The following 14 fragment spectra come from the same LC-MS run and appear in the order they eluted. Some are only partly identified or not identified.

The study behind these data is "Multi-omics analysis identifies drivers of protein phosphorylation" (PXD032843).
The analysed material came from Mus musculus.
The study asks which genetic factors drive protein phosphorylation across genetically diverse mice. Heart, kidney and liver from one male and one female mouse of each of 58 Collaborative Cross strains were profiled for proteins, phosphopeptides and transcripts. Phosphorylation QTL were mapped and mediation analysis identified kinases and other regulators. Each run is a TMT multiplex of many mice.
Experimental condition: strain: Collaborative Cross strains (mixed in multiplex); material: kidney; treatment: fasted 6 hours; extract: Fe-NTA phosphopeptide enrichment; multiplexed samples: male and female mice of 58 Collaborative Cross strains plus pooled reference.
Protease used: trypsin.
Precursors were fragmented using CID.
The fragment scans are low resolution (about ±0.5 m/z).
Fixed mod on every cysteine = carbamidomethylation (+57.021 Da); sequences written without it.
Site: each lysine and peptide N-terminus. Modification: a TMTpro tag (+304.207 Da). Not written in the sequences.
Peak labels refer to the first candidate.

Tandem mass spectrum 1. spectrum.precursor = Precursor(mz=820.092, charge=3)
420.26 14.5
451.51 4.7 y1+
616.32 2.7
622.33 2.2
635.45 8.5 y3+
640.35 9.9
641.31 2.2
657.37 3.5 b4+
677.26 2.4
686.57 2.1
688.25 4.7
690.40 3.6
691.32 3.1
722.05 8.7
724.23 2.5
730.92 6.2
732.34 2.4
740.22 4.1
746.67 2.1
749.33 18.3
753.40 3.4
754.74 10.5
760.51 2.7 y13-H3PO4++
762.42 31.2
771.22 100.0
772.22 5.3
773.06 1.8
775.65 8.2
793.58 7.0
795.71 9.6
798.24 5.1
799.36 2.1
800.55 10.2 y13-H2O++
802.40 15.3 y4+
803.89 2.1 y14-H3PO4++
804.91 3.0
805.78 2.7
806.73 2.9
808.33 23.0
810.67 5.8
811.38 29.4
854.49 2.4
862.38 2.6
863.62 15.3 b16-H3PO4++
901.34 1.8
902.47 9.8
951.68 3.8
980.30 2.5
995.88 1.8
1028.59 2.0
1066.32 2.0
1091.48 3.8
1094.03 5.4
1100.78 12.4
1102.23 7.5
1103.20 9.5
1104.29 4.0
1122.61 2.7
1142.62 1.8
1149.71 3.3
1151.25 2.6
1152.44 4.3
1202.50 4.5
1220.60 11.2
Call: PGPTPSGTNVGSSGRS[Phospho]PSK
Match confidence: toss-up
Alternatives: PGPTPSGT[Phospho]NVGSSGRSPSK [long shot]; PGPTPSGTNVGSS[Phospho]GRSPSK [long shot]; PGPTPS[Phospho]GTNVGSSGRSPSK [long shot]
Positional isomers that this scan does not fully resolve.

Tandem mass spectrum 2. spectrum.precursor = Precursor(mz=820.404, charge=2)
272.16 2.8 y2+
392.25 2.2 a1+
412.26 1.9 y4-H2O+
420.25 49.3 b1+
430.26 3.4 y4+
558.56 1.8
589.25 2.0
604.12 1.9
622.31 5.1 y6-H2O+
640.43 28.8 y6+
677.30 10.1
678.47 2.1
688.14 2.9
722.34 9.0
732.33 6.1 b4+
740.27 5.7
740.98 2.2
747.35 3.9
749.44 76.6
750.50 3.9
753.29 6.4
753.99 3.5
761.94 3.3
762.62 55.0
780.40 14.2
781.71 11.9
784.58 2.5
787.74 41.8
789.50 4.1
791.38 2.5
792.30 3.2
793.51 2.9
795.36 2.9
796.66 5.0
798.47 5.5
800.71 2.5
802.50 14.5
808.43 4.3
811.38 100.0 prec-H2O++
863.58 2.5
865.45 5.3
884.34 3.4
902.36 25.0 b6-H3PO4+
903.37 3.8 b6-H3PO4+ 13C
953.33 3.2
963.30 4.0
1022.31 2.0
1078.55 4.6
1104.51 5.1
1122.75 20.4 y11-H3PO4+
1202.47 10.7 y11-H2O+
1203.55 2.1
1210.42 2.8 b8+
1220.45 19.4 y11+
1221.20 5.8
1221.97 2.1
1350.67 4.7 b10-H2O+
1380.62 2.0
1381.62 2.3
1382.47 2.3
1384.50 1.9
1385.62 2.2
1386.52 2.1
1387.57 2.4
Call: DPSQTS[Phospho]PLGTPR
Match confidence: very likely
Alternatives: DPSQT[Phospho]SPLGTPR [long shot]
Positional isomers that this scan does not fully resolve.

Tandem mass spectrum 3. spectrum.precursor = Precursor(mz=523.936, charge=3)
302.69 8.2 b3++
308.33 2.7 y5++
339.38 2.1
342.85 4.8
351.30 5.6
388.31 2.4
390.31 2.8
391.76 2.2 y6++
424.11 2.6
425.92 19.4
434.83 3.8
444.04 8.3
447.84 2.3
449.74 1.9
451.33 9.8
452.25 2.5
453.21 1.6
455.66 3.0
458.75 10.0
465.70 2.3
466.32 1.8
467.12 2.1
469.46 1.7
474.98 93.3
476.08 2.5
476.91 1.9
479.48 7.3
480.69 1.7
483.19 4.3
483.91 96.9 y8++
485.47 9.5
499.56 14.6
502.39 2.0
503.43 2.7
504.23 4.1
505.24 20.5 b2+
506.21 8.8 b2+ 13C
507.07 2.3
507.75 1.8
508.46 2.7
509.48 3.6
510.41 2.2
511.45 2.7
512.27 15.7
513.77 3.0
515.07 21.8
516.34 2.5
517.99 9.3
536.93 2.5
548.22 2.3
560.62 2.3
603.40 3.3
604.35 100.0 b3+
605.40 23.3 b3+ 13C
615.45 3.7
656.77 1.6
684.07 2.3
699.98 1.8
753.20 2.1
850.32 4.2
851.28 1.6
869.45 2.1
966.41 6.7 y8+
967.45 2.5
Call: SIVPSS[Phospho]PQSQR
Match confidence: very likely

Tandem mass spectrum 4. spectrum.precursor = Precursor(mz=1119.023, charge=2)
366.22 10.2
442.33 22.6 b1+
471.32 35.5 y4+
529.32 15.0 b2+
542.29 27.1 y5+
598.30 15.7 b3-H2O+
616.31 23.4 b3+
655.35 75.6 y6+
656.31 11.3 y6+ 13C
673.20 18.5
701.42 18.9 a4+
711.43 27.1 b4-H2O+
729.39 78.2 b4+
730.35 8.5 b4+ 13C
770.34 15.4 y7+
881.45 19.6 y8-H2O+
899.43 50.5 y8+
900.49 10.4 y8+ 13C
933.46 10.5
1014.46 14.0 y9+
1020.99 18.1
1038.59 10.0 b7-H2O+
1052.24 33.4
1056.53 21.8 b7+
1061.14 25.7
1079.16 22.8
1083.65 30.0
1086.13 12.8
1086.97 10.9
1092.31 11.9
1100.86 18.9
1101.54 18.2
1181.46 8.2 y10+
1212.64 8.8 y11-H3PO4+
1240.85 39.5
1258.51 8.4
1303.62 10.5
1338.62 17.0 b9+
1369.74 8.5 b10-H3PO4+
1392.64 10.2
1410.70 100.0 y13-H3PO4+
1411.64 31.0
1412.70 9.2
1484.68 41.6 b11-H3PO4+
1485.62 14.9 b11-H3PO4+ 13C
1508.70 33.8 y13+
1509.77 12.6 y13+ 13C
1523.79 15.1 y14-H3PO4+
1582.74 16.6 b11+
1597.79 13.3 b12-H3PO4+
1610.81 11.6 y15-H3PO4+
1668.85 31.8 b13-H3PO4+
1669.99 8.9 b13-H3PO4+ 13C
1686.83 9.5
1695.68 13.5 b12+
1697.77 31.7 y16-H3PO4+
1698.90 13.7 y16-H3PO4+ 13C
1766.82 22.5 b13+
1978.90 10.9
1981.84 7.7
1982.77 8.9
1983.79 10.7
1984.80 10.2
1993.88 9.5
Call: HSSLPTES[Phospho]DEDIAPAQR
Match confidence: very likely

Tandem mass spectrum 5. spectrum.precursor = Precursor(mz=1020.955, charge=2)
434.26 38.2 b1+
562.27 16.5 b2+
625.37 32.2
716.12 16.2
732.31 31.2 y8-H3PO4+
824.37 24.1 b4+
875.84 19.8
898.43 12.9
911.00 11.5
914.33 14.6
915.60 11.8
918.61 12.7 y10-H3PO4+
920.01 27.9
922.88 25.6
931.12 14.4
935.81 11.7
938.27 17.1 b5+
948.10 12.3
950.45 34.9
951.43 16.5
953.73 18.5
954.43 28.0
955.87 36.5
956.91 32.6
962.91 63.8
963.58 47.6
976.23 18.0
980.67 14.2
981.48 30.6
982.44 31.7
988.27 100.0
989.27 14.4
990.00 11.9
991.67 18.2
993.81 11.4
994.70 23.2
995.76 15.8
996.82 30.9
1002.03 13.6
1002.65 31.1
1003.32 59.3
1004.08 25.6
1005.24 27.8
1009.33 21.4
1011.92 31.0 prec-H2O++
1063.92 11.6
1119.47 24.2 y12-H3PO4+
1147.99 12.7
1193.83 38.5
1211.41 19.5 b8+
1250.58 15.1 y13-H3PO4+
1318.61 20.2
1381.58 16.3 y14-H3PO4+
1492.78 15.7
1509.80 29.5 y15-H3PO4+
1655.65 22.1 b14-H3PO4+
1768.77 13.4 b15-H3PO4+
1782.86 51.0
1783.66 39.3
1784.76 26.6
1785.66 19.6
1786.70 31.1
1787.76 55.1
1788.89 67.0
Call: EQMMNSSVSS[Phospho]GSGSLR
Match confidence: long shot
Alternatives: EQMMNSSVS[Phospho]SGSGSLR [long shot]; EQMMNSSVSSGS[Phospho]GSLR [long shot]; EQMMNSSVSSGSGS[Phospho]LR [long shot]
Positional isomers that this scan does not fully resolve.

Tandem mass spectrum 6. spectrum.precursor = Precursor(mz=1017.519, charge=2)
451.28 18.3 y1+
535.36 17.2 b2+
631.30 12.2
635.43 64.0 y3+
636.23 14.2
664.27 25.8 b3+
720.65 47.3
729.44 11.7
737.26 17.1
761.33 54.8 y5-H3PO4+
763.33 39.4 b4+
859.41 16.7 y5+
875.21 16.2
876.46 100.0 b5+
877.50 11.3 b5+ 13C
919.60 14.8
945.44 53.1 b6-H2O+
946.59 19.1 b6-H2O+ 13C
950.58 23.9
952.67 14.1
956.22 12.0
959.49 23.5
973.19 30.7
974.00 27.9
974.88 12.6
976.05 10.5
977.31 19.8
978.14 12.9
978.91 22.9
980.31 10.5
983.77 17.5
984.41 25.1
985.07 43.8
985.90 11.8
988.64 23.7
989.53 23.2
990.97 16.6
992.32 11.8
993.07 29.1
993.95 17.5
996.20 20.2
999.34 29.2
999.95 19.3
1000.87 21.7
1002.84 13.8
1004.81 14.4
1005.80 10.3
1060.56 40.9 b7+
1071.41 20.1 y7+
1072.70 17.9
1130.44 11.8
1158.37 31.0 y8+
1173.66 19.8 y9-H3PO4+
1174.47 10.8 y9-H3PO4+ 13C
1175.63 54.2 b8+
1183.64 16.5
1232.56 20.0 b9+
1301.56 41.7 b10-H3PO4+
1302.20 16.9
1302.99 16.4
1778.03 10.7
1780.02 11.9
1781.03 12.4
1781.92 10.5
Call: TEEVLSPDGS[Phospho]PSK
Match confidence: near certain

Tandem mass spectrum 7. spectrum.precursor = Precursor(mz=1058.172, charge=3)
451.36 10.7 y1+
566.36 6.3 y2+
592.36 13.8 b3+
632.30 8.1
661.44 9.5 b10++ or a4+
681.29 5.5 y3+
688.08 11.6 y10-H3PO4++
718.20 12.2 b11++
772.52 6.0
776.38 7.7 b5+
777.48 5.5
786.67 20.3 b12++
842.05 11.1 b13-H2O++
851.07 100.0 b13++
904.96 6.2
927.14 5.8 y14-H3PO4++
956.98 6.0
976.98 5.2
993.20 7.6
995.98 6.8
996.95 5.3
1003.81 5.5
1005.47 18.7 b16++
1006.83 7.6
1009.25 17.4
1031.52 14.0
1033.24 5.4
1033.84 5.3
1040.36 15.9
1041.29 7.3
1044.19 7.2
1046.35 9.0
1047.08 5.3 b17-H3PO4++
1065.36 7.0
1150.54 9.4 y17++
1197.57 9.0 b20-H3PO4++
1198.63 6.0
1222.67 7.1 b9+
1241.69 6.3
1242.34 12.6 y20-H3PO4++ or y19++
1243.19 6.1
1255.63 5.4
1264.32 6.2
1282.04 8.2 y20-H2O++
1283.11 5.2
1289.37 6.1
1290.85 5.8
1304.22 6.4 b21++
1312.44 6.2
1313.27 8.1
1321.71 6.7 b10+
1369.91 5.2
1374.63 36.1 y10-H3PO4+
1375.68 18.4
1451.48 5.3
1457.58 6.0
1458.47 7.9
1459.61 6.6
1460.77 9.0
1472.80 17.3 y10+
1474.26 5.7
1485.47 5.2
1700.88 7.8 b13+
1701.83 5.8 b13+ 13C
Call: TGEPSPPHDVLHEPPDT[Phospho]VSDDDK
Match confidence: toss-up
Alternatives: TGEPSPPHDVLHEPPDTVS[Phospho]DDDK [toss-up]
Positional isomers that this scan does not fully resolve.

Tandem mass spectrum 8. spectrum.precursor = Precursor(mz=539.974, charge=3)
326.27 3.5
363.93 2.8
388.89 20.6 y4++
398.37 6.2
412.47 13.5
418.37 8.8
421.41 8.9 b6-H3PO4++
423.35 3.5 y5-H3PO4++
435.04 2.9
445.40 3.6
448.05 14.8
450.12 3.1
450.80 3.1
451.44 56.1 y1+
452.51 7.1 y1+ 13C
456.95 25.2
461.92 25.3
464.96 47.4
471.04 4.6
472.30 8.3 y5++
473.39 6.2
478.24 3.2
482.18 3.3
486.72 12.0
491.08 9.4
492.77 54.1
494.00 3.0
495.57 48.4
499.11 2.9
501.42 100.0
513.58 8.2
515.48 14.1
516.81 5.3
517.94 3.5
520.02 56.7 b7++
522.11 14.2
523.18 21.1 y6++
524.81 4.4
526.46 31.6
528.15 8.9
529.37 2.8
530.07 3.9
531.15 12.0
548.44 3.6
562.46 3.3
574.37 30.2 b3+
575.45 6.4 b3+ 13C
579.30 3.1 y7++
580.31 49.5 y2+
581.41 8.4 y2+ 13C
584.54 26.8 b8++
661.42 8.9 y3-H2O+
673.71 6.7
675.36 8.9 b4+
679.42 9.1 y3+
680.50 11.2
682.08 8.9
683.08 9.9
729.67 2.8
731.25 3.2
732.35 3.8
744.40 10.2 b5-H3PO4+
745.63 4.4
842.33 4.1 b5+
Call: VGITS[Phospho]PVEK
Match confidence: near certain

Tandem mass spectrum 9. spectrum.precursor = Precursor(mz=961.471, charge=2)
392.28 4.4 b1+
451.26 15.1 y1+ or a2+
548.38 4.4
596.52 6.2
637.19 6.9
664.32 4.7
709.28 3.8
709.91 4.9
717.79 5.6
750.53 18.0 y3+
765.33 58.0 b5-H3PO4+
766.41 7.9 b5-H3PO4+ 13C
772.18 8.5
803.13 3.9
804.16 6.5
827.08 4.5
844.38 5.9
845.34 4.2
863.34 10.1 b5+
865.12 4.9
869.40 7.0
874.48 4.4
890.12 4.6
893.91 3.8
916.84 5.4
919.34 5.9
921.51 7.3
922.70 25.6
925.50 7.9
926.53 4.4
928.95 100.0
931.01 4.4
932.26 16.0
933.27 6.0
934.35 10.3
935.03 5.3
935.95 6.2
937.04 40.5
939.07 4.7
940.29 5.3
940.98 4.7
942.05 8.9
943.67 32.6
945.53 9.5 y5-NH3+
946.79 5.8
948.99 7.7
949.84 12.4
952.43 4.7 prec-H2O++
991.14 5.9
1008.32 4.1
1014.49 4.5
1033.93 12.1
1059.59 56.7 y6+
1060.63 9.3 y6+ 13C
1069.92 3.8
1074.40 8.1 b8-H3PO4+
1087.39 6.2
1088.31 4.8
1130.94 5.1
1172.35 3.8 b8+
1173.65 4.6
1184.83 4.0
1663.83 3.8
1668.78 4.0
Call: SSCGS[Phospho]PPDLWK
Match confidence: toss-up
Alternatives: SS[Phospho]CGSPPDLWK [long shot]; S[Phospho]SCGSPPDLWK [long shot]
Positional isomers that this scan does not fully resolve.

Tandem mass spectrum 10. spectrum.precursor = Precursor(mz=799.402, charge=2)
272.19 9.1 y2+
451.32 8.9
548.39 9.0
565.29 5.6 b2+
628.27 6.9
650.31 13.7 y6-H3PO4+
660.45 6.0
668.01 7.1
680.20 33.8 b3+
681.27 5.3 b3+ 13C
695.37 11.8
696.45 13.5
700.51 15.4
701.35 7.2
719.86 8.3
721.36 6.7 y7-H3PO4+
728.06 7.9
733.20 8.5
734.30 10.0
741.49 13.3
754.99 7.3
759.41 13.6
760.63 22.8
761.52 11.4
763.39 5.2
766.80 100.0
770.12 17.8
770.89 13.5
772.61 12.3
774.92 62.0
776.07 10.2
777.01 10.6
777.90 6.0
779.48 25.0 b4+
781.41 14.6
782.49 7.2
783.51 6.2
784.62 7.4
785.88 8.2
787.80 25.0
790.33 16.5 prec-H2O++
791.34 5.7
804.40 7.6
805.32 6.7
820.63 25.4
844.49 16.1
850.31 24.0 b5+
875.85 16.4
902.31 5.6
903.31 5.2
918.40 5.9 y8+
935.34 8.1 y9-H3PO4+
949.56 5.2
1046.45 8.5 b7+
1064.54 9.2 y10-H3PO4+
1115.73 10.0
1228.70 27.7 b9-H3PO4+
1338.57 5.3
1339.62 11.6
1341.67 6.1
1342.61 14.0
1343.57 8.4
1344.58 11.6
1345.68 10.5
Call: MEDVAPVLS[Phospho]PR
Match confidence: near certain

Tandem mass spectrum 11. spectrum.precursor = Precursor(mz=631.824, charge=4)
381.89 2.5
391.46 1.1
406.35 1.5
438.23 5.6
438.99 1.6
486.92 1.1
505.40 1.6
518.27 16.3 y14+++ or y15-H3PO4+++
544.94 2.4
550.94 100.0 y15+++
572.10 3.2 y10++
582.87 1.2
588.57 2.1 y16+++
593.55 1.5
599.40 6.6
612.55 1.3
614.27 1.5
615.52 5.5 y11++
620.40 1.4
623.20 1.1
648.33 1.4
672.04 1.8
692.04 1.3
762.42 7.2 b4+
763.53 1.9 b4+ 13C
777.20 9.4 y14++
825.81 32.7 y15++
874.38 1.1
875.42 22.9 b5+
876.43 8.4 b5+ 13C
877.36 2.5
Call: AEEQLPPLLSPPS[Phospho]PSTPHSR
Match confidence: long shot
Alternatives: AEEQLPPLLSPPSPST[Phospho]PHSR [long shot]; AEEQLPPLLSPPSPSTPHS[Phospho]R [long shot]; AEEQLPPLLSPPSPS[Phospho]TPHSR [long shot]
Positional isomers that this scan does not fully resolve.

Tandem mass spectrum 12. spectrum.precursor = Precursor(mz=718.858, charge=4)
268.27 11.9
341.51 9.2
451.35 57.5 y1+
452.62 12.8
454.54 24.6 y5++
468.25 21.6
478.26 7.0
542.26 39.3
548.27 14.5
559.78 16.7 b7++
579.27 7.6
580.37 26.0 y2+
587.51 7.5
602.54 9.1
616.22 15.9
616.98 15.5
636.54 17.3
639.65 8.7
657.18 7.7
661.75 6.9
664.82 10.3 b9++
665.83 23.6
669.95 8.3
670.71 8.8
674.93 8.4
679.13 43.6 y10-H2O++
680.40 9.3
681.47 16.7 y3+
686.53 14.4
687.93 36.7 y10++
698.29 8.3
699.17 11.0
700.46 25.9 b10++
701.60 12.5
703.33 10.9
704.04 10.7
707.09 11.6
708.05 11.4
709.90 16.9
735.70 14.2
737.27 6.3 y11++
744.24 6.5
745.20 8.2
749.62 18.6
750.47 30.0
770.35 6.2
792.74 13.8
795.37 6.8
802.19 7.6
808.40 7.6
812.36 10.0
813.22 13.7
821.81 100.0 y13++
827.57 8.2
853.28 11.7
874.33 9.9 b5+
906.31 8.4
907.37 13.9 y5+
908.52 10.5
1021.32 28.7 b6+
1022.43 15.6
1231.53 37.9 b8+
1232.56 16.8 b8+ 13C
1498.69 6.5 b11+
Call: ES[Phospho]GTDFPIPAVPPGTDPETEK
Match confidence: likely
Alternatives: ESGT[Phospho]DFPIPAVPPGTDPETEK [long shot]
Positional isomers that this scan does not fully resolve.

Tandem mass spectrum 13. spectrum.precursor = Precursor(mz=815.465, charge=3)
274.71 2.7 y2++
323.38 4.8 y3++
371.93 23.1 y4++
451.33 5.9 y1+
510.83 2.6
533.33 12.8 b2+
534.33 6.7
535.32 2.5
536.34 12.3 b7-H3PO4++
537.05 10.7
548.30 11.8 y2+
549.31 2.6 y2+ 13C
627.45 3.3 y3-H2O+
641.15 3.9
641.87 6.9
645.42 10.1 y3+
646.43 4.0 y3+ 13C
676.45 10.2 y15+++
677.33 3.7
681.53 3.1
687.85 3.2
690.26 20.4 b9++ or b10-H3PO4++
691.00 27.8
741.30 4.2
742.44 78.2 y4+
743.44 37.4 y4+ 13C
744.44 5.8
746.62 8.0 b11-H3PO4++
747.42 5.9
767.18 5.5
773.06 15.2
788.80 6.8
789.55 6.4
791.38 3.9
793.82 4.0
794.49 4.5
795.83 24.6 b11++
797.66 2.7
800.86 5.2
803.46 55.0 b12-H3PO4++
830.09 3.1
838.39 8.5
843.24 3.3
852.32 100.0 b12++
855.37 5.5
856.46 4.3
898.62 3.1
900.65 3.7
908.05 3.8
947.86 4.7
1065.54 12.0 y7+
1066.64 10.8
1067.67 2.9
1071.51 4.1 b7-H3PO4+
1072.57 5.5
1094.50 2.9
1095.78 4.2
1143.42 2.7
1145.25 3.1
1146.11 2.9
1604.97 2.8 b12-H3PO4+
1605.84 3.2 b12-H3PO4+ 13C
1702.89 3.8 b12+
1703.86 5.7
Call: LDERPSS[Phospho]PIPLLPPPK
Match confidence: likely
Alternatives: LDERPS[Phospho]SPIPLLPPPK [long shot]
Positional isomers that this scan does not fully resolve.

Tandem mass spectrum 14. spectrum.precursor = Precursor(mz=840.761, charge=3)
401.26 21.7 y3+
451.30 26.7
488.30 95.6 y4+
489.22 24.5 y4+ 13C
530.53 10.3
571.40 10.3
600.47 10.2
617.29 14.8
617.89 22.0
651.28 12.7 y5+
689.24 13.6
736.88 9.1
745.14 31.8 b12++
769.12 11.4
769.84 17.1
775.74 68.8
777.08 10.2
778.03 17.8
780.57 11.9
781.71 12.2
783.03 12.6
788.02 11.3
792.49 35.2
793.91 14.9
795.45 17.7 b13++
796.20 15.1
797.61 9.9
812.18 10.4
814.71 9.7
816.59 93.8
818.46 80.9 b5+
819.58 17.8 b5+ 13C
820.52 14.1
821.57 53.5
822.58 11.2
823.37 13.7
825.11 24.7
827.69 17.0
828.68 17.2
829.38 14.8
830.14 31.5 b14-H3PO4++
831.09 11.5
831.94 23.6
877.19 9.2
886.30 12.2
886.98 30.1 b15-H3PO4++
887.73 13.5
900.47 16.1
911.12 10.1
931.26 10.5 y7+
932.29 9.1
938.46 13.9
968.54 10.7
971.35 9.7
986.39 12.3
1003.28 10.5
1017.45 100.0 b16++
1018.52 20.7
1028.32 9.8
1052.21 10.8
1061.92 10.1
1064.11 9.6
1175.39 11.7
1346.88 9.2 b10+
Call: VSVVEPGNFIAATS[Phospho]LYSPER
Match confidence: very likely